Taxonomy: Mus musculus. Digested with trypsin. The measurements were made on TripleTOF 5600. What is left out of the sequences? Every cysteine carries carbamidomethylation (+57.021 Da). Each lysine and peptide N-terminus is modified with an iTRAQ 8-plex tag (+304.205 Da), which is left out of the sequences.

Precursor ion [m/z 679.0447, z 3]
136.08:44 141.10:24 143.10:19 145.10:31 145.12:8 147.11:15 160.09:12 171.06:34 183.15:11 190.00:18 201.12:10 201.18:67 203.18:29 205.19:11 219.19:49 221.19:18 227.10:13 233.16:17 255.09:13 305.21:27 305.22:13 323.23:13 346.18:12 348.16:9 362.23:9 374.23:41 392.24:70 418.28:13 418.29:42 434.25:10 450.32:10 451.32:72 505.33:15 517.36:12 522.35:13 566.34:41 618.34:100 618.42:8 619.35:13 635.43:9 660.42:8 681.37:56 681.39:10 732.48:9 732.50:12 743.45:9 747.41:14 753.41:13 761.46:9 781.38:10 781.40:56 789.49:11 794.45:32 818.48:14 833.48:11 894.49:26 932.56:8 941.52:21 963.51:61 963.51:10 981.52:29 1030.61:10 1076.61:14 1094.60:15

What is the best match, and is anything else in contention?
SPEYLSLFIDDK [99%]

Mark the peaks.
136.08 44 Y immonium
141.10 24 ?
143.10 19 ?
145.10 31 ?
145.12 8 ?
147.11 15 ?
160.09 12 ?
171.06 34 ?
183.15 11 ?
190.00 18 ?
201.12 10 internal-LS
201.18 67 ?
203.18 29 ?
205.19 11 ?
219.19 49 ?
221.19 18 ?
227.10 13 internal-PE
233.16 17 ?
255.09 13 ?
305.21 27 tag ion
305.22 13 ?
323.23 13 ?
346.18 12 ?
348.16 9 ?
362.23 9 ?
374.23 41 ?
392.24 70 b1
418.28 13 ?
418.29 42 ?
434.25 10 ?
450.32 10 ?
451.32 72 y1
505.33 15 ?
517.36 12 ?
522.35 13 ?
566.34 41 y2
618.34 100 b3
618.42 8 ?
619.35 13 y8-NH3^2
635.43 9 ?
660.42 8 ?
681.37 56 y3
681.39 10 ?
732.48 9 ?
732.50 12 ?
743.45 9 ?
747.41 14 ?
753.41 13 a4
761.46 9 ?
781.38 10 ?
781.40 56 b4
789.49 11 ?
794.45 32 y4
818.48 14 ?
833.48 11 ?
894.49 26 b5
932.56 8 ?
941.52 21 y5
963.51 61 ?
963.51 10 b6-H2O
981.52 29 b6
1030.61 10 ?
1076.61 14 ?
1094.60 15 b7

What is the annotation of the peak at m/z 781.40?
The peak at m/z 781.40 comes from b4, that is, the first 4 residues (SPEY), charge 1+.

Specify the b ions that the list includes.
b1, b3, b4, b5, b6 and b7.

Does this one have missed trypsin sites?
The peptide contains none.

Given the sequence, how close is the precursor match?
Expected m/z 679.0451; deviation -0.6 ppm.